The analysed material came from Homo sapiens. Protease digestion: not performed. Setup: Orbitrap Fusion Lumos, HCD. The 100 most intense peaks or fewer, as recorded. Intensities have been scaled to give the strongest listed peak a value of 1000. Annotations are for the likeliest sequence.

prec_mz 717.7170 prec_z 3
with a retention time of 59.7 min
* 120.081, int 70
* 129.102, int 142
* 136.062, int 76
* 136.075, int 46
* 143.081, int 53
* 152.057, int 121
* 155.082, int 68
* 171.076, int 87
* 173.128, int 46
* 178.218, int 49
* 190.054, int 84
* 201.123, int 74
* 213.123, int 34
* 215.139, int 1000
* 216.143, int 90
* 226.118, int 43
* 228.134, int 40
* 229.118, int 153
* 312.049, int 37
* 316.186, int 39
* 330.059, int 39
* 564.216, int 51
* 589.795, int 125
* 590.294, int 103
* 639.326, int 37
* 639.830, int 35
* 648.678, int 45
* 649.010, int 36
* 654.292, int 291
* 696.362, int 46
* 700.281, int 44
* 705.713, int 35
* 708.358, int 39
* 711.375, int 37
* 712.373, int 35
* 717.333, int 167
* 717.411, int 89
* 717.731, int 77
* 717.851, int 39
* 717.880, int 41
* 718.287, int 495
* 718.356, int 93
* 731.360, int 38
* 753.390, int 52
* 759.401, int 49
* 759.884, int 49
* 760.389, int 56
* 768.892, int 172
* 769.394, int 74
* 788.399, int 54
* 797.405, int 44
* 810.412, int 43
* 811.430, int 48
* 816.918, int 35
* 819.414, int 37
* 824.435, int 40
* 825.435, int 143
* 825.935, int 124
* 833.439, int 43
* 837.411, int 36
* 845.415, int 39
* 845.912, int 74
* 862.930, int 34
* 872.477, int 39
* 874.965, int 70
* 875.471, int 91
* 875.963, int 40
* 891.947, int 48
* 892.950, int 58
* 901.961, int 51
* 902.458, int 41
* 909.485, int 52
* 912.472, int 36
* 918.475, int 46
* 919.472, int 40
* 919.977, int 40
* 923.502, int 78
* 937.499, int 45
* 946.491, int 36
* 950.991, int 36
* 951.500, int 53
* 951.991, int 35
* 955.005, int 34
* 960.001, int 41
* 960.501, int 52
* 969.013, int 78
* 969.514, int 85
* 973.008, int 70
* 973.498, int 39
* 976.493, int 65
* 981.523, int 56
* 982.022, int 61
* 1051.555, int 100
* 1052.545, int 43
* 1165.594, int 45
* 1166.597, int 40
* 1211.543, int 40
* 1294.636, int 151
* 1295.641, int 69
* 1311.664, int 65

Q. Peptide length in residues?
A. The peptide has 20 residues.

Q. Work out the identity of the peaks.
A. 215.139 is y2, 316.186 is y3, 912.472 is y17^2+, 229.118 is b2, 753.390 is b7, 810.412 is b8, 923.502 is b9, 1051.555 is b10, 1165.594 is b11, 1294.636 is b12, 768.892 is b14^2+, 825.435 is b15^2+, 874.965 is b16^2+, 918.475 is b17^2+, 969.013 is b18^2+, 875.471 is y16-NH3^2+, 759.884 is b14-H2O^2+, 816.918 is b15-NH3^2+, 909.485 is b17-H2O^2+, 960.001 is b18-H2O^2+, 201.123 is a2, 155.082 is int GP, 228.134 is int NI, 216.143 is y2 M+1, 760.389 is b14-H2O^2+ M+1, 769.394 is b14^2+ M+1, 825.935 is b15^2+ M+1, 960.501 is b18-H2O^2+ M+1, 969.514 is b18^2+ M+1, 1166.597 is b11 M+1, 1295.641 is b12 M+1

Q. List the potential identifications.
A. VEVGPRDGLQNEKNIVSTPV
Confidence: 99%

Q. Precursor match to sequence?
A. Computed m/z 717.7183, giving -1.8 ppm error.